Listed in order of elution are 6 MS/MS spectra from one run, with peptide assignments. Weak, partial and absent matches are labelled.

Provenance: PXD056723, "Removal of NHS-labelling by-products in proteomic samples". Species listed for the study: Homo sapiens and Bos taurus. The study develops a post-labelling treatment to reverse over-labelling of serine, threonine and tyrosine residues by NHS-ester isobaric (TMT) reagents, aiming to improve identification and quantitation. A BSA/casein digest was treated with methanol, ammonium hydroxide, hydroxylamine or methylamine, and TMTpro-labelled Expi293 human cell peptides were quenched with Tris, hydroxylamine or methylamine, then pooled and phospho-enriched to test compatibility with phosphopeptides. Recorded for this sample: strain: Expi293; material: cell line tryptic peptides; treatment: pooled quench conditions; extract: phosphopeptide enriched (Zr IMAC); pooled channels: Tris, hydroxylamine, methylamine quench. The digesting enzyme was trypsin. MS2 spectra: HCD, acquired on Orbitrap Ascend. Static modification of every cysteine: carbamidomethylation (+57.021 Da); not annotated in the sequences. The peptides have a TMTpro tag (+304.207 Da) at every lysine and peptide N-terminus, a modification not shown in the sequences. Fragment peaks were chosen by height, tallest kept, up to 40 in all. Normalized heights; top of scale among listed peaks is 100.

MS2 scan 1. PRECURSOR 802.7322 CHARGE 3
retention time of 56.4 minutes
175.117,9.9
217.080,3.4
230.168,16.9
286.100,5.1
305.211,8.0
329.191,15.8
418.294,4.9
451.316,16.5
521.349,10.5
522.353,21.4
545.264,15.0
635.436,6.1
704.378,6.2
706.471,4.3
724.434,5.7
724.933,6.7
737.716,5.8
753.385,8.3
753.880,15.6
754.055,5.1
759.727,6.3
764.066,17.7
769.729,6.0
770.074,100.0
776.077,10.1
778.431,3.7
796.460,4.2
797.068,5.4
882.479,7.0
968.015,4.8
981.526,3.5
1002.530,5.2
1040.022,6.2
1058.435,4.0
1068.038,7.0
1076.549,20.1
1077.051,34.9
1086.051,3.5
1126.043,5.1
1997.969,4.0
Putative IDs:
  LKAESIS(ph)EEADSEPGR	fair, 75%
  LKAES(ph)ISEEADSEPGR	speculative, 10%
Positional isomers that this scan does not fully resolve.
Labelled peaks (first sequence): p-H3PO4+++ at 770.074 | y3 at 329.191 | y5 at 545.264 | y1 at 175.117 | b11-H3PO4++ at 882.479 | b8-H3PO4++ at 724.933 | p-NH3+++ at 797.068 | b1 at 418.294 | y10-H3PO4 at 1058.435

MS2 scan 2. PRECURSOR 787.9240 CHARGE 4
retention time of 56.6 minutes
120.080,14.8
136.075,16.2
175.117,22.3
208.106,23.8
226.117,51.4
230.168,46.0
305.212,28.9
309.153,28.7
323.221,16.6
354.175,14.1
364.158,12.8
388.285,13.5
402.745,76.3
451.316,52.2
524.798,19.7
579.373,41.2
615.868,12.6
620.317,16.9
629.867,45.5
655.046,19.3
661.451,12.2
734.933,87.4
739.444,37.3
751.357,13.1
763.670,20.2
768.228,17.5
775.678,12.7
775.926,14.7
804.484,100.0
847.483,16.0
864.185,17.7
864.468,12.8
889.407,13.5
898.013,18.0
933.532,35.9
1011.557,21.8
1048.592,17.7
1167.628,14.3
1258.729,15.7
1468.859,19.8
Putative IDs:
  RPGHPAQPLPLPQTASS(ph)PQPQQK	fair, 75%
  RPGHPAQPLPLPQTAS(ph)SPQPQQK	speculative, 15%
Positional isomers that this scan does not fully resolve.
Labelled peaks (first sequence): y4 at 804.484 | b11++ at 734.933 | y4++ at 402.745 | y1 at 451.316 | internal-QP at 226.117 | b9++ at 629.867 | y2 at 579.373 | b15++ at 933.532 | intact tag at 305.212 | b17-H3PO4++ at 1011.557 | b11 at 1468.859 | b7++ at 524.798 | b14++ at 898.013 | b7 at 1048.592 | b13++ at 847.483 | b9 at 1258.729 | internal-QPQ at 354.175

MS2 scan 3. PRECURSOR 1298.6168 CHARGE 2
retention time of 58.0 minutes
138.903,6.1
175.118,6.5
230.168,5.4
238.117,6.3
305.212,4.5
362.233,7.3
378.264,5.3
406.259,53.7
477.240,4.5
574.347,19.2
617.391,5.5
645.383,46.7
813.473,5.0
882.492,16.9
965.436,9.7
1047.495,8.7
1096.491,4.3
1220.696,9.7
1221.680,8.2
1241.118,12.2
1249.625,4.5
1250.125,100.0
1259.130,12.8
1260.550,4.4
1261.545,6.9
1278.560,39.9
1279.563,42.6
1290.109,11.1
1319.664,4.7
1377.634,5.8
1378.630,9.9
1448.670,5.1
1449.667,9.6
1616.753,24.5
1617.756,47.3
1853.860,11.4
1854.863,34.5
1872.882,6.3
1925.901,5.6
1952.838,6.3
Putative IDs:
  TPAAPAS(ph)PAAVPSEGSGGSTTGWR	good, 90%
Labelled peaks: b1 at 406.259 | y17 iso1 at 1617.756 | b4 at 645.383 | y13 iso1 at 1279.563 | y13 at 1278.560 | y17 at 1616.753 | b3 at 574.347 | b7-H3PO4 at 882.492 | y20-H3PO4 at 1853.860 | p-NH3++ at 1290.109 | b11-H3PO4 at 1220.696 | y10 at 965.436 | y13-NH3 at 1261.545 | y1 at 175.118 | y14 at 1377.634 | a4 at 617.391 | a1 at 378.264 | y15 at 1448.670 | b6 at 813.473 | p-H3PO4++ at 1249.625 | intact tag at 305.212 | y13-H2O at 1260.550

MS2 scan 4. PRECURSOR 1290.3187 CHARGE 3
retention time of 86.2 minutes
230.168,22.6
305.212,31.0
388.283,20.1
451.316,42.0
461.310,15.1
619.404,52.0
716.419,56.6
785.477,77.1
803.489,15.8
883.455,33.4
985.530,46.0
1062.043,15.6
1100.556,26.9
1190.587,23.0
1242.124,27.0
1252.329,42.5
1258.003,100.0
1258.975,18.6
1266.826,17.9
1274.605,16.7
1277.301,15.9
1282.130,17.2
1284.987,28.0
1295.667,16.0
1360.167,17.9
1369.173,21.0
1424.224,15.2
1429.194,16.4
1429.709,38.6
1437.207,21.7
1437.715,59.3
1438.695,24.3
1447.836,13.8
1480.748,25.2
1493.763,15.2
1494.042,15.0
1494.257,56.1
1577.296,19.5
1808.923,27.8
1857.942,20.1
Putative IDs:
  RPTPNDDTLDEGVGLVHSNIATEHIPS(ph)PAK	good, 90%
Labelled peaks: y5-H3PO4 at 785.477 | b24++ iso1 at 1437.715 | y3 at 619.404 | b6 at 985.530 | y1 at 451.316 | b10 at 1429.709 | y5 at 883.455 | intact tag at 305.212 | b7 at 1100.556 | b24++ at 1437.207 | b23-NH3++ at 1360.167 | b25++ at 1493.763 | b1 at 461.310

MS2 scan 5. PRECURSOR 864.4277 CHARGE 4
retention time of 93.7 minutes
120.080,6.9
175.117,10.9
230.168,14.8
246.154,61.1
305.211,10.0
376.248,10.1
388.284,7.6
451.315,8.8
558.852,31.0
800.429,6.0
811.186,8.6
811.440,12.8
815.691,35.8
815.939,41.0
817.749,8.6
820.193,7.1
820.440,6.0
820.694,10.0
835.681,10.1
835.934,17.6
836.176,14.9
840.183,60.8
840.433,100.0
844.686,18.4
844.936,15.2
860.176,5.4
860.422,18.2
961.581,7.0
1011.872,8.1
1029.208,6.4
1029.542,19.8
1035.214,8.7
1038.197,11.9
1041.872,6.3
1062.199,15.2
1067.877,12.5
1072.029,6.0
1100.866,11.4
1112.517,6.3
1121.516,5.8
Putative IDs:
  AS(ph)SFLDTSKDCSPSS(ph)PLKLDAR	speculative, 15%
  ASS(ph)FLDTSKDCSPSS(ph)PLKLDAR	speculative, 10%
  AS(ph)SFLDTSKDCS(ph)PSSPLKLDAR	speculative, 5%
  ASS(ph)FLDTSKDCS(ph)PSSPLKLDAR	speculative, 5%
  none of these	fair, 65%
Positional isomers that this scan does not fully resolve.
Labelled peaks (first sequence): y2 at 246.154 | y7++ at 558.852 | p-NH3++++ iso1 at 860.422 | y1 at 175.117 | b1 at 376.248 | immonium F at 120.080 | p-NH3++++ at 860.176

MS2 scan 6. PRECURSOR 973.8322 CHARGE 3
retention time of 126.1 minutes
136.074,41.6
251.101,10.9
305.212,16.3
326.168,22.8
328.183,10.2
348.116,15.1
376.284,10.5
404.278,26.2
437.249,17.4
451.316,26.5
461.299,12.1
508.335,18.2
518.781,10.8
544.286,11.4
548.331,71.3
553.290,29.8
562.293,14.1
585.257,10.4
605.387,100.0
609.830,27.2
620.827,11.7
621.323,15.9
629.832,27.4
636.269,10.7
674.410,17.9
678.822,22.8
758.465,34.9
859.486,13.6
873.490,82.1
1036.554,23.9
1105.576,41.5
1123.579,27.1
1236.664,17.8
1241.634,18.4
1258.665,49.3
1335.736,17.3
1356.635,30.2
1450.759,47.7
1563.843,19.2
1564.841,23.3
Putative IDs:
  VGSPLDYSLVDLPSTNGQS(ph)PGK	firm, 99%
Labelled peaks: y3 at 605.387 | b6 at 873.490 | b3 at 548.331 | y10-H3PO4 at 1258.665 | b11 at 1450.759 | immonium Y at 136.074 | b8-H2O at 1105.576 | b5 at 758.465 | y10 at 1356.635 | y10-H3PO4++ at 629.832 | b8 at 1123.579 | y1 at 451.316 | b1 at 404.278 | b7 at 1036.554 | b12 iso1 at 1564.841 | internal-PLD at 326.168 | y10++ at 678.822 | b12 at 1563.843 | y2 at 508.335 | y4-H3PO4 at 674.410 | b9 at 1236.664 | b10 at 1335.736 | intact tag at 305.212 | y6-H3PO4 at 859.486 | b2 at 461.299 | internal-YS at 251.101 | a1 at 376.284 | internal-PSTNGQ at 585.257 | internal-LVD at 328.183